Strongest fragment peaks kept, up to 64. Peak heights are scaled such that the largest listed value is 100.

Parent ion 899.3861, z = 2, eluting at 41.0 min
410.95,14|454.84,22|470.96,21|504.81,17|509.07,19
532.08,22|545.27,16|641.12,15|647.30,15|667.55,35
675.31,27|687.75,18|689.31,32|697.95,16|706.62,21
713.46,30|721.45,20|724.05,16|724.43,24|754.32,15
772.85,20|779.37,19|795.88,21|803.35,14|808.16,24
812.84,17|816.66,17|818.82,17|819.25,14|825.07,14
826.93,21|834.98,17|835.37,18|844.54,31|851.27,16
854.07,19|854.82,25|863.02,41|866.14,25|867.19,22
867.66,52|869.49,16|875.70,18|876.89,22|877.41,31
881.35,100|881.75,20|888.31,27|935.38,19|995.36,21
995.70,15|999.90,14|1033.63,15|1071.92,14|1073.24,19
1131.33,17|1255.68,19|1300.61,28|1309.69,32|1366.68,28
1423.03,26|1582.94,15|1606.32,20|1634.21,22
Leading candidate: NTDTGGEQQAEYEEVK
P(correct): 99%
Chemical formula: C73H112N20O33; Error: -6.9 ppm; Matched intensity: 19%; Residues the ladder does not order: N1-T2, D3-T4, G6-E7, A10-E11, Y12-K16
Annotated peaks:
a7+: 647.30
y5+: 667.55
b7+: 675.31
y6-NH3+: 779.37
b8+: 803.35
y7+: 867.66
y8+: 995.36
b11+: 1131.33
y11+: 1309.69
y12+: 1366.68
y14+: 1582.94

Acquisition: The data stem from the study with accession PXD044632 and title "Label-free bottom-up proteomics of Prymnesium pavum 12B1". Source species: Prymnesium parvum. Conditions of this sample: strain: 12B1; material: lyophilized cell pellet; extract: tryptic peptides (urea/SDS lysate). For digestion, trypsin was used. For these measurements the instrument was Orbitrap Fusion and fragmentation was done by CID. Low-resolution MS/MS; allow 0.5 m/z on fragment masses.